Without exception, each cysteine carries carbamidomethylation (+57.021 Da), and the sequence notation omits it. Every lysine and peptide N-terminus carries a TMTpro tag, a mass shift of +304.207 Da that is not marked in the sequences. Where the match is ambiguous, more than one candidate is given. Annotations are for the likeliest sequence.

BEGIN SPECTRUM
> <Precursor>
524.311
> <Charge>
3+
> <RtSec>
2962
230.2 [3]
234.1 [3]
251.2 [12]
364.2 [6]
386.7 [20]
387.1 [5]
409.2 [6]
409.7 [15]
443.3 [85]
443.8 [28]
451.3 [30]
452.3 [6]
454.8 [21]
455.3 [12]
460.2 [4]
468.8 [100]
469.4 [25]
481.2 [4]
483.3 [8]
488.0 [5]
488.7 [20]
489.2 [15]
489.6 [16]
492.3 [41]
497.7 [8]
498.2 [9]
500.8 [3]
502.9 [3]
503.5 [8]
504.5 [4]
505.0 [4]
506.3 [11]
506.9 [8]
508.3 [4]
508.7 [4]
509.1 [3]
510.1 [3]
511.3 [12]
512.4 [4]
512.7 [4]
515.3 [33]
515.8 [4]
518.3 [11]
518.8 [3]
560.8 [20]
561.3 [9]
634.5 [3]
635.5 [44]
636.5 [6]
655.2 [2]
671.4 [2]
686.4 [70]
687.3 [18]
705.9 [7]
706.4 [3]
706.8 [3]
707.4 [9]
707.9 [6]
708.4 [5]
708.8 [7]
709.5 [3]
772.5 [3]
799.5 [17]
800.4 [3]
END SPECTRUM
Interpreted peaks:
451.3  y1+ +K
635.5  y3+ +LA
772.5  y4+ +H
386.7  y4++
443.3  y5++ +I
500.8  y6++ +D
686.4  b3+ +HED
799.5  b4+ +I
468.8  b5++ +H
560.8  b7++ +LA
452.3  y1+ isotope
636.5  y3+ isotope
687.3  b3+ isotope
800.4  b4+ isotope
Call: HEDIHLAK [secure]
Modifications: only the fixed ones
Chemical formula: C58[13C]14H117N15[15N]4O19
Protein match: Phosphoribosylformylglycinamidine synthase subunit PurL (purL, A0A291QBA2)
Location: 200-207
Protein's organism: Streptomyces formicae

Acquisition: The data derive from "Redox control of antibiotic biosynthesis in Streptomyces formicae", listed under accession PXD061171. The specimen is from Streptomyces formicae. Sample conditions: material: whole-cell biomass; medium: SFM agar; time: 5 days growth. Proteolytic enzyme: trypsin. Tandem mass spectra were obtained on Orbitrap Eclipse by means of CID fragmentation. Fragment m/z values are accurate only to about 0.5.